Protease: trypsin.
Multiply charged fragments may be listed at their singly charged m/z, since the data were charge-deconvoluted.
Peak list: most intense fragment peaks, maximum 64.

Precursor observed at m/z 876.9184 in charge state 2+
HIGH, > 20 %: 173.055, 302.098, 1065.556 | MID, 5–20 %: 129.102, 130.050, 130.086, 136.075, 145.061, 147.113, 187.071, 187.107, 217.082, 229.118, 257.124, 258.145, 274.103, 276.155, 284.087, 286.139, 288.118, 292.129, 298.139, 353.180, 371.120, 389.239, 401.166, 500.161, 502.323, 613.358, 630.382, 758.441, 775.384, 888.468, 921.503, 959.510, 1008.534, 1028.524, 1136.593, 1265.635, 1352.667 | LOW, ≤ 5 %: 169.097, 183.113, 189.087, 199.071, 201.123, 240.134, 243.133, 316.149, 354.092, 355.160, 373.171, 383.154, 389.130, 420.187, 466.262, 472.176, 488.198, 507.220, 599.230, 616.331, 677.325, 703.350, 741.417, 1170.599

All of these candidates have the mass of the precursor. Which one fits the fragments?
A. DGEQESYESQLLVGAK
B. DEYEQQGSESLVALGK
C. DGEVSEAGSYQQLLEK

Answer: C

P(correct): 0.99
Peak labels: 129.102 is y1-H2O, 130.086 is y1-NH3, 136.075 is immonium Y, 145.061 is a2, 147.113 is y1, 169.097 is internal VS-H2O, 173.055 is b2, 187.071 is internal GE, 187.107 is internal VS, 189.087 is internal SE-CO, 199.071 is internal SE-H2O, 201.123 is internal EV-CO, 217.082 is internal SE, 229.118 is internal EV, 243.133 is internal LE, 257.124 is internal QQ, 258.145 is y2-H2O, 274.103 is a3, 276.155 is y2, 284.087 is b3-H2O, 286.139 is internal GEV, 288.118 is internal SEA, 292.129 is internal YQ, 298.139 is internal EVS-H2O, 302.098 is b3, 316.149 is internal EVS, 373.171 is a4, 383.154 is b4-H2O, 389.239 is y3, 401.166 is b4, 420.187 is internal YQQ, 488.198 is b5, 502.323 is y4, 507.220 is internal SYQQ, 599.230 is b6-H2O, 613.358 is y5-NH3, 630.382 is y5, 741.417 is y6-NH3, 758.441 is y6, 921.503 is y7, 1008.534 is y8, 1065.556 is y9, 1136.593 is y10, 1265.635 is y11, 1352.667 is y12